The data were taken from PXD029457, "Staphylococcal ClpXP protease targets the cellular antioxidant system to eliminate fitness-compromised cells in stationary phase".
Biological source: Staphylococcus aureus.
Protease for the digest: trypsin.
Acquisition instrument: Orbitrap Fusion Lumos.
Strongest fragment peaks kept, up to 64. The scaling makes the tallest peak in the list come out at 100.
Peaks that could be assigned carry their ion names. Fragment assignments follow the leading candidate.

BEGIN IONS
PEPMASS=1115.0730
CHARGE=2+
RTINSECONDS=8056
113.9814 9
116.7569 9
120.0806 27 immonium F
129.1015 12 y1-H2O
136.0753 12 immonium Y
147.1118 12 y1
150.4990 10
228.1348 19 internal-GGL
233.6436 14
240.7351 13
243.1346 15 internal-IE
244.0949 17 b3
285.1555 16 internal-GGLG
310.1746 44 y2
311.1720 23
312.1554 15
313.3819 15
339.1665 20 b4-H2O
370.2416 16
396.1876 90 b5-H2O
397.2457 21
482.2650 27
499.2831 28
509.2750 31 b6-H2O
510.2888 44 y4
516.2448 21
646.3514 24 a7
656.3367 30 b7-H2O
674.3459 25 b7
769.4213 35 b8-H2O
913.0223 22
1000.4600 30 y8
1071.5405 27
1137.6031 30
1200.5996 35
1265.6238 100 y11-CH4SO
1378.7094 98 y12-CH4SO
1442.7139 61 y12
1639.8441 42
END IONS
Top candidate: EGGLGLFLIESLM[Oxidation]DEVTVYK
Confidence: 90%
PTMs: oxidation on M13 | Calculated mass: 2228.1286 Da | Precursor mass error: +1.3 ppm | Bond coverage: 7 of 19 | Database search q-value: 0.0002 | Measured neutral mass: 2228.131 Da | Stretches of unproven order: E1-G3, L4-F7, I9-L12, M13-V16, T17-V18